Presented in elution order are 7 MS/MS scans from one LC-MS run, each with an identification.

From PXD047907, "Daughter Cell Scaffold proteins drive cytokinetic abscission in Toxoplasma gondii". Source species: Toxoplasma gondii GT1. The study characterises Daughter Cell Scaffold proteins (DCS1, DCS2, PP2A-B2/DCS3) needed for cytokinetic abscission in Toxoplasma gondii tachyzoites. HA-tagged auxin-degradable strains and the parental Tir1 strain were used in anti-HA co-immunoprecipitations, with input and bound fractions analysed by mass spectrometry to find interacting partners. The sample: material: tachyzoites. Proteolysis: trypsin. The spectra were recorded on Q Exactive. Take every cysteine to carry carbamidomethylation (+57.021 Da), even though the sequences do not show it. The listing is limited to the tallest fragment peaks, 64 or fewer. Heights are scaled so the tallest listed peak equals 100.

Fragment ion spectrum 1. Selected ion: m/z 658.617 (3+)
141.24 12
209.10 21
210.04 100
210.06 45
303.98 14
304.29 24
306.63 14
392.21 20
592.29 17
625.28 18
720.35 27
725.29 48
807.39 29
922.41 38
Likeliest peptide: AHDSQGEPTEDSGAAESASK
P(correct): 90%
Modified residues: none
Chemical formula: C77H120N24O37
Calculated mass: 1972.8246 Da
Fragment matches: y4 392.21, y6 592.29, y8 720.35, y9 807.39, y10 922.41, y13^2 625.28, b2 209.10, b7 725.29

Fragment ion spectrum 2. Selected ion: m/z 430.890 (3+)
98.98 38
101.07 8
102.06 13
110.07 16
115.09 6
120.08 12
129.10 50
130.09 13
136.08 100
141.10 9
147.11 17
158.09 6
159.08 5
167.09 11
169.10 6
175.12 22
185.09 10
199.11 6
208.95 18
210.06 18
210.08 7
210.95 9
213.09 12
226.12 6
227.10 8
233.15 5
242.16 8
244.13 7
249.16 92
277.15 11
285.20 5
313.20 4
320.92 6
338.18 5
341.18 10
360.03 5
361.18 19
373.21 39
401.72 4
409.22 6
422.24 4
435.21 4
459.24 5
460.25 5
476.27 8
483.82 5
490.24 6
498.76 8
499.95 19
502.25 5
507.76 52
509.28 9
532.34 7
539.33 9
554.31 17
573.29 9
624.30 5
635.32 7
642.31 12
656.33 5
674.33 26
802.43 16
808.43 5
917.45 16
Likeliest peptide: YIPDKTAEPEK
P(correct): 99%
Modified residues: none
Chemical formula: C58H91N13O20
Calculated mass: 1289.6503 Da
Fragment matches: y1 147.11, y3 373.21, y4 502.25, y5 573.29, y6 674.33, y7 802.43, y7^2 401.72, y8 917.45, y8^2 459.24, y9^2 507.76, b2 277.15, y1-18 129.10, y1-17 130.09, y6-18 656.33, y9-18^2 498.76, a2 249.16, internal PD-28 185.09, internal EP-28 199.11, internal PD 213.09, internal EP 227.10, internal DK 244.13, internal PDK 341.18, internal PDKTAE 642.31, imm. E 102.06, imm. Y 136.08

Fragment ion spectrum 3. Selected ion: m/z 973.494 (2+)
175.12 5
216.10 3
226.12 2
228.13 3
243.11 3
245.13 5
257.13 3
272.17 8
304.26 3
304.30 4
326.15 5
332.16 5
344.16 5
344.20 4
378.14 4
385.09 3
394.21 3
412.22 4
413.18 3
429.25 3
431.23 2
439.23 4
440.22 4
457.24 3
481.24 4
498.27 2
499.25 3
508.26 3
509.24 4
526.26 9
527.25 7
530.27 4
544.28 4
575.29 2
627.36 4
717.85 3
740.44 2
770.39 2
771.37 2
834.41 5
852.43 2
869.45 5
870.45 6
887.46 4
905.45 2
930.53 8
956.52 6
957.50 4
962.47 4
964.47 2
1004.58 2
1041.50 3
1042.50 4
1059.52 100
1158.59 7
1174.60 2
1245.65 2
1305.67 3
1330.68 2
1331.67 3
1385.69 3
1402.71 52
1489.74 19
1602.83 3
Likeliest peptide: AGNTLSPFVPGAGTTASQNR
P(correct): 99%
Modified residues: none
Chemical formula: C82H132N26O29
Calculated mass: 1944.9654 Da
Fragment matches: y1 175.12, y5 575.29, y8 834.41, y9 905.45, y10 962.47, y11 1059.52, y11^2 530.27, y12 1158.59, y13 1305.67, y14 1402.71, y15 1489.74, y16 1602.83, y17^2 852.43, b3 243.11, b4 344.16, b5 457.24, b6 544.28, b9 887.46, y11-18 1041.50, y11-17 1042.50, y14-17 1385.69, b4-18 326.15, b5-18 439.23, b5-17 440.22, b6-18 526.26, b6-17 527.25, b8-18 770.39, b8-17 771.37, b9-18 869.45, b9-17 870.45, a5 429.25, precursor-18^2 964.47, internal NT 216.10, internal PGA 226.12, internal PF 245.13, internal SPF 332.16, internal PFV 344.20, internal PFVPG 498.27

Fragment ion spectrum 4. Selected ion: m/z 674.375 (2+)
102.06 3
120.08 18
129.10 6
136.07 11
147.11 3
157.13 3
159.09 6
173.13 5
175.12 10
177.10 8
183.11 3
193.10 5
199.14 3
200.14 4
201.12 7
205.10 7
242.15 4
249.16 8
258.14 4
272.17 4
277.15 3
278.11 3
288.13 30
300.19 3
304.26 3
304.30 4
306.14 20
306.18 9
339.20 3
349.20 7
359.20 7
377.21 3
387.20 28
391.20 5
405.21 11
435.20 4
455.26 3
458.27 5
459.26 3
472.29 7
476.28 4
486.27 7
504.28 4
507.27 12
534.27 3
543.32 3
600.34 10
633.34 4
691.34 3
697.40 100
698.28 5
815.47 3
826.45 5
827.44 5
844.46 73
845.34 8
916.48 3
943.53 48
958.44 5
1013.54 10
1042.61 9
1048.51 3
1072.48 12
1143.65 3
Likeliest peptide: GFTVVFPGAPLSR
P(correct): 99%
Modified residues: none
Chemical formula: C64H98N16O16
Calculated mass: 1346.7347 Da
Fragment matches: y1 175.12, y4 472.29, y5 543.32, y6 600.34, y7 697.40, y7^2 349.20, y8 844.46, y9 943.53, y10 1042.61, y11 1143.65, b2 205.10, b3 306.14, b4 405.21, b5 504.28, y4-17 455.26, y8-18 826.45, y8-17 827.44, b3-18 288.13, b4-18 387.20, b5-18 486.27, b6-18 633.34, a2 177.10, a4 377.21, a5 476.28, internal TV-28 173.13, internal TV-18 183.11, internal VV 199.14, internal TV 201.12, internal TVV 300.19, internal GAPL 339.20, imm. F 120.08

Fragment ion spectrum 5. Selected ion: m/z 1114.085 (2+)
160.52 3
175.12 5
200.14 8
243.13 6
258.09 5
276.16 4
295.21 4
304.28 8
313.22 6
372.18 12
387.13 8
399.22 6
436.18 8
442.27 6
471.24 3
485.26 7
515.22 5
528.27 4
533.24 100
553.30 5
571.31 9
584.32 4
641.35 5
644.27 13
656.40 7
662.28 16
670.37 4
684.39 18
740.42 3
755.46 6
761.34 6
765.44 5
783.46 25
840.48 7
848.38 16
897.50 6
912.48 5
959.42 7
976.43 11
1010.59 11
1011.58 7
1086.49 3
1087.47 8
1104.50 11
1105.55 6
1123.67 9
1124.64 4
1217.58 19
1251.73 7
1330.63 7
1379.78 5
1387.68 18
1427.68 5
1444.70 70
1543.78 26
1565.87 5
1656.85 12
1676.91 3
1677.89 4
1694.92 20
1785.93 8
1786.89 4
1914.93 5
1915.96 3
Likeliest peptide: AKLEELVGGLLQQSVEPCEK
P(correct): 99%
Modified residues: only the fixed ones
Chemical formula: C96H163N25O33S
Calculated mass: 2226.1566 Da
Fragment matches: y2 276.16, y3 436.18, y4 533.24, y5 662.28, y6 761.34, y7 848.38, y8 976.43, y9 1104.50, y10 1217.58, y12 1387.68, y13 1444.70, y14 1543.78, y15 1656.85, y17 1914.93, b2 200.14, b3 313.22, b4 442.27, b5 571.31, b6 684.39, b7 783.46, b8 840.48, b9 897.50, b10 1010.59, b11 1123.67, b12 1251.73, b13 1379.78, b15 1565.87, b16 1694.92, y4-18 515.22, y5-18 644.27, y8-17 959.42, y9-18 1086.49, y9-17 1087.47, y13-17 1427.68, b3-18 295.21, b5-18 553.30, b7-18 765.44, b16-18 1676.91, b16-17 1677.89, a6 656.40, a7 755.46, internal LE 243.13, internal PC 258.09, internal LEE 372.18, internal EPC 387.13, internal ELVG 399.22, internal EELV 471.24, internal LEEL 485.26

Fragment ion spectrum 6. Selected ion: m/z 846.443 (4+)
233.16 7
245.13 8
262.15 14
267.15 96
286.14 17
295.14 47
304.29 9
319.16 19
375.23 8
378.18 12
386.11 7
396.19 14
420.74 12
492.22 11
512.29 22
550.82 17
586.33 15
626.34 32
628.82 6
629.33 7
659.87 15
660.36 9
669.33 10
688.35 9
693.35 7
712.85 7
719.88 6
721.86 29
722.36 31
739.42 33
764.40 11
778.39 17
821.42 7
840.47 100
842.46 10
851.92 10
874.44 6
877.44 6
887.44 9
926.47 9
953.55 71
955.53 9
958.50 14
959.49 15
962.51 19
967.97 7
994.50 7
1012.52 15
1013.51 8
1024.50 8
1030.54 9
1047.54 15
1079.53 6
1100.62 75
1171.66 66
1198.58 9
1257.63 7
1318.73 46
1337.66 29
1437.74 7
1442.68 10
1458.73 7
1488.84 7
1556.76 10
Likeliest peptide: FFTNPFWTRPITGAEEGLFAFITLNHLSR
P(correct): 99%
Modified residues: none
Chemical formula: C161H232N40O41
Calculated mass: 3381.7299 Da
Fragment matches: y2 262.15, y3 375.23, y4 512.29, y5 626.34, y6 739.42, y7 840.47, y7^2 420.74, y8 953.55, y9 1100.62, y9^2 550.82, y10 1171.66, y10^2 586.33, y11 1318.73, y11^2 659.87, y13 1488.84, y25^3 958.50, b2 295.14, b3 396.19, b3-18 378.18, b4-18 492.22, b18-17^2 1024.50, a2 267.15, internal PF 245.13, internal PFWTR 688.35

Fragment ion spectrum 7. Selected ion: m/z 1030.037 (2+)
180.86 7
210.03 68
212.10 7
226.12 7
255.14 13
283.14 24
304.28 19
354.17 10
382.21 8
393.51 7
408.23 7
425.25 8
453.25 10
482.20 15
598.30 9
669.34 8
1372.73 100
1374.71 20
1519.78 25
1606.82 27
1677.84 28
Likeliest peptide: GGPAVASFPSTSLFALFFSR
P(correct): 90%
Modified residues: none
Chemical formula: C98H143N23O26
Calculated mass: 2058.0575 Da
Fragment matches: y12 1372.73, y13 1519.78, y14 1606.82, y15 1677.84, b3 212.10, b4 283.14, b5 382.21, b6 453.25, b8-18 669.34, a4 255.14, a6 425.25, internal GPA 226.12